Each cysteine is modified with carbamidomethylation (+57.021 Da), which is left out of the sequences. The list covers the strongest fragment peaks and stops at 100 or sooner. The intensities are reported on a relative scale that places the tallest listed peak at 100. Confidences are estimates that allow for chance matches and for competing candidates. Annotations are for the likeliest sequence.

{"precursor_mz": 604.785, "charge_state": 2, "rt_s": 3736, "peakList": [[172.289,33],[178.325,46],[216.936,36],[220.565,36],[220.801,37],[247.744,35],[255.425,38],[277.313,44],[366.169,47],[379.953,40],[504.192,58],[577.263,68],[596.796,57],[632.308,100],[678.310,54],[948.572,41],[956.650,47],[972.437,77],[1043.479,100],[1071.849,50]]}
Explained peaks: y5 = 632.31 | b5 = 577.26 | b6 +T = 678.31 | b8 +FF = 972.44 | b9 +A = 1043.48
Top hit: EGYNLTFFAF
Match confidence: 80%
Observed mass: 1207.555 Da

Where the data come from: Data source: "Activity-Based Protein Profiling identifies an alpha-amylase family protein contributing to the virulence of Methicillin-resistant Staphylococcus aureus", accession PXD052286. The sample under study is from Staphylococcus aureus. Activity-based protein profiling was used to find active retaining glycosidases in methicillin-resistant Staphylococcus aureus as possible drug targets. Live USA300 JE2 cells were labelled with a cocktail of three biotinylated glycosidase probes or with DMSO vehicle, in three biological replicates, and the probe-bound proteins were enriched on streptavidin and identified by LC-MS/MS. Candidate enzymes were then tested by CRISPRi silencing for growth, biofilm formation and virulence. Recorded for this sample: strain: USA300 JE2; material: cells; medium: tryptic soy agar with 100 mM MgCl2; time: 24 h growth; extract: streptavidin enrichment of probe-labelled proteins. Peptides were produced with trypsin as the protease. Data were collected with CID fragmentation on LTQ Orbitrap.